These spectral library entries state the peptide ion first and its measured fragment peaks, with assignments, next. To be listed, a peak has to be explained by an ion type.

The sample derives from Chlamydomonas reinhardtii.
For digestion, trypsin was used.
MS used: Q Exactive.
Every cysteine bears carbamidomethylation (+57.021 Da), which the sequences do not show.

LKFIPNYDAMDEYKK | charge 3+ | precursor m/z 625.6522
(371.246,40.5%) b3-H2O; (490.190,18.1%) PNYD internal
(502.335,12.4%) b4; (567.318,16.6%) y4
(587.955,30.2%) y14 3+; (682.334,26.3%) y5
(687.301,100.0%) y11 2+; (719.333,57.1%) b12 2+
(743.851,59.5%) y12 2+; (813.376,34.4%) y6
(884.418,71.9%) y7
ID confidence: 0.99